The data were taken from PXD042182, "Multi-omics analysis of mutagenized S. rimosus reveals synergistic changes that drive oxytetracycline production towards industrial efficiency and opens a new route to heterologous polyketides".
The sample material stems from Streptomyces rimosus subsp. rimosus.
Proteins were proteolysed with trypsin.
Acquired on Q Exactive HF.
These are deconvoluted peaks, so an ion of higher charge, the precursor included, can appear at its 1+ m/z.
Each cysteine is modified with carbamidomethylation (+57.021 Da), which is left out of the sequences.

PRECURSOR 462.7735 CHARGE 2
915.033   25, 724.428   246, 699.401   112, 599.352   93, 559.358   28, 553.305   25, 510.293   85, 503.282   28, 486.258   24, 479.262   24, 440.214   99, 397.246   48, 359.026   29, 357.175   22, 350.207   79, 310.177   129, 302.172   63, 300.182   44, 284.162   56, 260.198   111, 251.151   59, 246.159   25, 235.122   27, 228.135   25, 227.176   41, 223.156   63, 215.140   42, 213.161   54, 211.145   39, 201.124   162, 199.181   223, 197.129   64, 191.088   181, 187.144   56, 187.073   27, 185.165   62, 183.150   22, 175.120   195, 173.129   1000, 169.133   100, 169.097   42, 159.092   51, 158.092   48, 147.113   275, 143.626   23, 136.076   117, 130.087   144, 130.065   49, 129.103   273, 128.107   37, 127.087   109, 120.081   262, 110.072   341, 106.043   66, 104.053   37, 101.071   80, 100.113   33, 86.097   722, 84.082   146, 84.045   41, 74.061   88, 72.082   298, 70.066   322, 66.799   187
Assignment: TVTISLYK [very high]
PTMs: none
Error: -0.4 ppm
Intensity explained: 53%
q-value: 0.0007
Source protein: Serine-protein kinase RsbW (rsbW1, A0ABY3YYJ6)
Position in protein: 121-128
Organism: Streptomyces rimosus
Precursor neutral mass: 923.532 Da
Order not fixed by the main ion series: T1-V2, S5-L6
Matched peaks: 72.082 immonium V; 74.061 a1; 84.082 immonium K-17; 86.097 immonium L/I; 129.103 y1-18; 130.087 y1-17; 136.076 immonium Y; 147.113 y1; 173.129 a2; 187.144 int TI-28; 197.129 int TI-18; 201.124 b2; 215.140 int TI; 284.162 b3-18; 302.172 b3; 310.177 y2; 397.246 b4-18; 510.293 y4; 724.428 y6